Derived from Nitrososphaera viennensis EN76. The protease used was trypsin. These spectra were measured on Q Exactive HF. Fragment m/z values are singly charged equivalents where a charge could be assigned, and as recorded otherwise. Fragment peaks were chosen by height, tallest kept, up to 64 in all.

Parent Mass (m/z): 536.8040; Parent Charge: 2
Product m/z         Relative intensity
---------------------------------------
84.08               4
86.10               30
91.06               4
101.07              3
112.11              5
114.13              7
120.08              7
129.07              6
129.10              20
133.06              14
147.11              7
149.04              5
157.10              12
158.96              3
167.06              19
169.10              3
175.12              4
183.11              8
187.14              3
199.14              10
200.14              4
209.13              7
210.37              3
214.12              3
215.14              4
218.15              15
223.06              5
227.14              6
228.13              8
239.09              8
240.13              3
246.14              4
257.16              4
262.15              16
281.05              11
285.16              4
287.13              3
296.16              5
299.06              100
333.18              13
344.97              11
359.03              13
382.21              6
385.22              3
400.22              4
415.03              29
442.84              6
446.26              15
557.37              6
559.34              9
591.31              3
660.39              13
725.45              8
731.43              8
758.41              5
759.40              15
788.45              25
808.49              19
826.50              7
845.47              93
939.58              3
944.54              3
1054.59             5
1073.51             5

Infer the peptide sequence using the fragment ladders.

The 2+ precursor at m/z 536.8040 corresponds to a neutral mass of 1071.593 Da.

Reading from the C-terminal end, the y series starts at water plus a proton (19.018):
y1 147.11: +128.09 = K
y2 218.15: +71.04 = A
y3 333.18: +115.03 = D
y4 446.26: +113.08 = L/I
y5 559.34: +113.08 = L/I
y6 660.39: +101.05 = T
y7 731.43: +71.04 = A
y8 788.45: +57.02 = G
y9 845.47: +57.02 = G
y10 944.54: +99.07 = V
Gap from the last y ion to MH+: 128.06 = a gap consistent with Q, or A + G

For the b series, read from the N-terminus and start from a proton (1.007):
b 129.07: +128.06 = a gap consistent with Q, or A + G
b 228.13: +99.06 = V
b 285.16: +57.03 = G

From these steps alone: <gap 128.06>VGGATLLDAK. I and L are not distinguished.

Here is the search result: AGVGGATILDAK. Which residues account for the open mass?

AG accounts for the 128.06 gap (calc. 128.059).
The whole peptide comes to 1071.592 Da, against 1071.593 measured.

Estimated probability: 0.99
Explained peaks:
84.08,imm(K-NH3)
86.10,imm(L/I)
101.07,a2
129.07,b2
129.10,y1-H2O
147.11,y1
200.14,a3
214.12,internal GVG
218.15,y2
228.13,b3
257.16,a4
285.16,b4
287.13,internal GGAT
333.18,y3
446.26,y4
559.34,y5
660.39,y6
731.43,y7
788.45,y8
845.47,y9
944.54,y10